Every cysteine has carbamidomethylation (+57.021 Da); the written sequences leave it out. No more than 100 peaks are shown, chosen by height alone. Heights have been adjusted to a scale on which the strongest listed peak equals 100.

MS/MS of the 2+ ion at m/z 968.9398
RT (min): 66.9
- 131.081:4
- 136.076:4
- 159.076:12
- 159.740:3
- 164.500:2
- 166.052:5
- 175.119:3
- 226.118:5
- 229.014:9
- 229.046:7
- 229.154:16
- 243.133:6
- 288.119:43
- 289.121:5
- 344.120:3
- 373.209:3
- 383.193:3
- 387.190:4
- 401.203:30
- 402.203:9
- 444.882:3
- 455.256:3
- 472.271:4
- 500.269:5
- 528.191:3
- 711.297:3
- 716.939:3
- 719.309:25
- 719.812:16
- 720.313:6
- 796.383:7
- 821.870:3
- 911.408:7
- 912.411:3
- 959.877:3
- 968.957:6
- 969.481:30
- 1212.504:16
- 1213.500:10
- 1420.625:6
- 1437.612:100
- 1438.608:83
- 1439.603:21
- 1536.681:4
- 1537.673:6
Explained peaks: [(131.081, "a(2)"), (136.076, "imm. Y"), (159.076, "b(2)"), (175.119, "y(1)"), (226.118, "internal PQ"), (243.133, "internal EL"), (288.119, "b(3)"), (289.121, "b(3) isotope"), (373.209, "a(4)"), (383.193, "b(4)-H2O"), (401.203, "b(4)"), (402.203, "b(4) isotope"), (500.269, "b(5)"), (719.309, "y(12)++"), (719.812, "y(12)++ isotope"), (720.313, "y(12)++ 2nd isotope"), (796.383, "y(6)"), (911.408, "y(7)"), (912.411, "y(7) isotope"), (1212.504, "y(10)"), (1213.500, "y(10) isotope"), (1437.612, "y(12)"), (1438.608, "y(12) isotope"), (1439.603, "y(12) 2nd isotope"), (1536.681, "y(13)"), (1537.673, "y(13) isotope")]
Assignment: SAELVPQGEDDSEYLER
Confidence in the match: 0.99
Monoisotopic mass: 1935.8698 Da; Matched intensity: 79%; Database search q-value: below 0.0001; Source protein: Endonuclease 8-like 2 (NEIL2, Q969S2); Residues: 104-120; Species: Homo sapiens; Neutral mass: 1935.865 Da; Order taken from the database: S1-A2, P6-Q7, G8-D10, S12-E16

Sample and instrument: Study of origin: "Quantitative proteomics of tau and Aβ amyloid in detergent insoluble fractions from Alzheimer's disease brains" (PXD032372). Taxon: Homo sapiens. Cleaved with trypsin. Instrument: Orbitrap Eclipse, HCD.